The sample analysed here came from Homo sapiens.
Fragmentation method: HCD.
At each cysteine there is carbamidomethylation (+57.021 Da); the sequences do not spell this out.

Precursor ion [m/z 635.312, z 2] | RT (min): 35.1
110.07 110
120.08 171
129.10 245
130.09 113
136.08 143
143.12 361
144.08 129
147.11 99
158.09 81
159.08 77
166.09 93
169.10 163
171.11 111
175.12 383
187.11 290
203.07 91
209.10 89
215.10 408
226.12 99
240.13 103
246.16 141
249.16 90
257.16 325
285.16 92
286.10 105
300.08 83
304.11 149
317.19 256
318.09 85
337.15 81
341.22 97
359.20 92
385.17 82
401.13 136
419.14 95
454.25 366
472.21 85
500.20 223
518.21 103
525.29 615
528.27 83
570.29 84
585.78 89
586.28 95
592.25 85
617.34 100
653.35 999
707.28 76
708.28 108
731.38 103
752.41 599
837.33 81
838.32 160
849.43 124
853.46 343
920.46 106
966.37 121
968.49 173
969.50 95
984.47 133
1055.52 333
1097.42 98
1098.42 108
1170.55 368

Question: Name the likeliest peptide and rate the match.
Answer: VDSDTVQAHAAR [near certain]

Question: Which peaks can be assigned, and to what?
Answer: 175.12 y1, 246.16 y2, 317.19 y3, 454.25 y4, 525.29 y5, 653.35 y6, 752.41 y7, 853.46 y8, 968.49 y9, 1055.52 y10, 528.27 y10++, 1170.55 y11, 585.78 y11++, 215.10 b2, 518.21 b5, 158.09 y1-NH3, 500.20 b5-H2O, 187.11 a2, 203.07 int DS, 209.10 int AH, 286.10 int SDT-H2O, 300.08 int DSD-H2O, 304.11 int SDT, 318.09 int DSD, 419.14 int DSDT, 110.07 imm. H, 586.28 y11++ M+1